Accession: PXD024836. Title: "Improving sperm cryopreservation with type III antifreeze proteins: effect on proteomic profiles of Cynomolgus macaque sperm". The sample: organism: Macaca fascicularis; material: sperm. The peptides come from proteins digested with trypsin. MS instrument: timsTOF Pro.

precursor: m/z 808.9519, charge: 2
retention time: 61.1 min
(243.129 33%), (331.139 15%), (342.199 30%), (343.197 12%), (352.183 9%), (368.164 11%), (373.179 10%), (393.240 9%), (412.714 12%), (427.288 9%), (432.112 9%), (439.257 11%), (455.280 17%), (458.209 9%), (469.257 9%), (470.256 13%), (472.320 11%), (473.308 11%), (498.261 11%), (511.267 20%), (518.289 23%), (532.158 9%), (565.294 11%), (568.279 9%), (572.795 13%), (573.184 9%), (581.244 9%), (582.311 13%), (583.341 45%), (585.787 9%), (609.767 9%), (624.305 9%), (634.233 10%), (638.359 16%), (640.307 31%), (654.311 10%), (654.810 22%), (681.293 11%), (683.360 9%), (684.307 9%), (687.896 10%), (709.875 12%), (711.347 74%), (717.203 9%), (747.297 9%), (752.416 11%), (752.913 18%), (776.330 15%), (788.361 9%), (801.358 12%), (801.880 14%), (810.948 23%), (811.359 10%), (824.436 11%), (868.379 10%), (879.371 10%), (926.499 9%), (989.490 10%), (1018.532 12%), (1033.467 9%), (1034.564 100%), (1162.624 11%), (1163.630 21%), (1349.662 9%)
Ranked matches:
1. IEVLQPLIAEHQAR | very high
Share of listed intensity explained: 47% | Bonds covered: 10 of 13 | Specificity: one end was not made by the enzyme | Residues the ladder does not order: H11-R14
Matched peaks: b2+ 243.129, b3+ 342.199, y7++ 412.714, a4+ 427.288, b4+ 455.280, y8++ 469.257, internal EVLQ 470.256, y4+ 511.267, b5+ 583.341, y11++ 638.359, y5+ 640.307, y12++ 687.896, y6+ 711.347, y13++ 752.416, y13++ isotope 752.913, y7+ 824.436, y9+ 1034.564, y10+ 1162.624